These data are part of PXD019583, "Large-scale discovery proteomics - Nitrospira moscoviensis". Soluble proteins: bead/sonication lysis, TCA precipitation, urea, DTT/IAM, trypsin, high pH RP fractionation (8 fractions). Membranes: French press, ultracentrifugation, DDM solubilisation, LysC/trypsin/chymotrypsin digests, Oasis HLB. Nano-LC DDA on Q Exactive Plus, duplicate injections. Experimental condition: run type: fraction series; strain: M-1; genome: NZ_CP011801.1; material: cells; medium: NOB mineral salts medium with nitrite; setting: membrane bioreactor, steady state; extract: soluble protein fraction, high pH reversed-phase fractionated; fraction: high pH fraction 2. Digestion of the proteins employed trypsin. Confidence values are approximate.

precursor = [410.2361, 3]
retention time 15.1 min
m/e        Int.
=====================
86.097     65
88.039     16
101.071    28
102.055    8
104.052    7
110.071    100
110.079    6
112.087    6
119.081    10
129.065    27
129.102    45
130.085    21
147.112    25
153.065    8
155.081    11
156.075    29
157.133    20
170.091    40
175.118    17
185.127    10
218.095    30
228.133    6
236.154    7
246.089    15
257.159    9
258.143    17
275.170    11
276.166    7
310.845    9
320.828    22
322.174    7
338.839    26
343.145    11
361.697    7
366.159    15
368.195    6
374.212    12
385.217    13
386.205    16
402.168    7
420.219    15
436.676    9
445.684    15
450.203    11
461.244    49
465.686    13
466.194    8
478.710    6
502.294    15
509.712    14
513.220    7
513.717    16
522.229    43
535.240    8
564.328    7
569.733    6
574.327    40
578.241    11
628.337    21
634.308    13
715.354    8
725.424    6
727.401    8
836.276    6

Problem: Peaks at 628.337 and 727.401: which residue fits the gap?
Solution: The distance between the peaks is 99.064, which fits the residue mass of valine (V), 99.068.

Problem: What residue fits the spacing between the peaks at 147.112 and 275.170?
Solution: Gap of 128.058 observed, consistent with residue mass 128.059 for glutamine (Q).

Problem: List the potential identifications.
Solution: TQRLEVVQQK
Estimated confidence: near certain
Other candidates: none close

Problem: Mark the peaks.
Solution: 86.097: immonium L/I, 129.102: y1-H2O, 101.071: immonium Q, 147.112: y1, 628.337: b5, 130.085: y1-NH3, 258.143: y2-NH3, 386.205: y3-NH3, 502.294: y4, 385.217: y3-H2O, 275.170: y2, 257.159: y2-H2O, 727.401: b6, 102.055: immonium E, 564.328: y9++, 112.087: immonium R-NH3

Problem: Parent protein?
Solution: ATP-dependent protease ATPase subunit HslU (hslU, A0A0K2G716), residues 125 to 134.

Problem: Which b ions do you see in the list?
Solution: b5 and b6.

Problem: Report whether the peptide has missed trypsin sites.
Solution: 1 skipped, after R3.